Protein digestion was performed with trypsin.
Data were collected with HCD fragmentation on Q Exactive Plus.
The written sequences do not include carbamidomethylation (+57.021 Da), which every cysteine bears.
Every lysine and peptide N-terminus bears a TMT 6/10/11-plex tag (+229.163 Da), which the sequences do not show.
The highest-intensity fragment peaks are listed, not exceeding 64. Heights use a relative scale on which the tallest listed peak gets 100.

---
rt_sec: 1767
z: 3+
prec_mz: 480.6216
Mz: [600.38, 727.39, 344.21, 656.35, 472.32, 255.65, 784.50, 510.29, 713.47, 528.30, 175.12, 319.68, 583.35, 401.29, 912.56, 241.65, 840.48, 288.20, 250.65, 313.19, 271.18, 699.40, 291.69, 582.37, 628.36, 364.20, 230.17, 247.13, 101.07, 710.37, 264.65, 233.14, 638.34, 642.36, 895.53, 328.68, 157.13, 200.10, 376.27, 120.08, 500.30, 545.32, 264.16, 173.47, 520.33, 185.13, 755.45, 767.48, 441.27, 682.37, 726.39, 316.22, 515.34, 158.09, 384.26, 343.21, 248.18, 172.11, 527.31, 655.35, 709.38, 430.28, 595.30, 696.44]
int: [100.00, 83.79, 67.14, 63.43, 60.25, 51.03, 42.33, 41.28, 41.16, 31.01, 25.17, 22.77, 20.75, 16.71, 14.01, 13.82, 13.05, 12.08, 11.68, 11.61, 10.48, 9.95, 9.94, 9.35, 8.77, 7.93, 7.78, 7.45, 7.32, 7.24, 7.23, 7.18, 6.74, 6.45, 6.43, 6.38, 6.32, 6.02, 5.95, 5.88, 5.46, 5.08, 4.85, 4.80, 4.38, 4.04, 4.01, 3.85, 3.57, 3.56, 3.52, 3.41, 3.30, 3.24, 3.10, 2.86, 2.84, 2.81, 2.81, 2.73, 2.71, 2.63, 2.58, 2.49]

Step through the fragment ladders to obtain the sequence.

The precursor m/z of 480.6216 at charge 3+ translates to a neutral mass of 1438.843 Da.

y series, C-terminal residue first, counted from water plus a proton (19.018):
y1 175.12: +156.10 = R
y2 288.20: +113.08 = L/I
y3 401.29: +113.09 = L/I
y4 472.32: +71.03 = A
y5 600.38: +128.06 = Q
y6 713.47: +113.09 = L/I
y7 784.50: +71.03 = A
y8 912.56: +128.06 = Q
From: last y ion; to: whole peptide (MH+); difference: 527.29 = a stretch of undetermined residues

The b ladder begins at 1.007 (a proton) and is read from the N-terminus:
b1 344.21: +343.20 = N with the terminal +229.16
b2 441.27: +97.06 = P
b3 528.30: +87.03 = S
b4 656.35: +128.05 = Q
b5 727.39: +71.04 = A
b6 840.48: +113.09 = L/I

Record: peptide NPSQALQAILR, matched; mass 1438.846 Da, calculated. The ladders do not distinguish L from I.

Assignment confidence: confident
Marked peaks:
101.07,immonium Q
157.13,internal AL-CO
158.09,y1-NH3
172.11,internal QA-CO
175.12,y1
185.13,internal AL
200.10,internal QA
230.17,cleaved tag
271.18,y2-NH3
288.20,y2
313.19,internal QAL
316.22,a1
344.21,b1
384.26,y3-NH3
401.29,y3
441.27,b2
472.32,y4
500.30,y9^2
510.29,b3-H2O
528.30,b3
583.35,y5-NH3
600.38,y5
628.36,a4
638.34,b4-H2O
656.35,b4
696.44,y6-NH3
699.40,a5
709.38,b5-H2O
710.37,b5-NH3
713.47,y6
727.39,b5
767.48,y7-NH3
784.50,y7
840.48,b6
895.53,y8-NH3
912.56,y8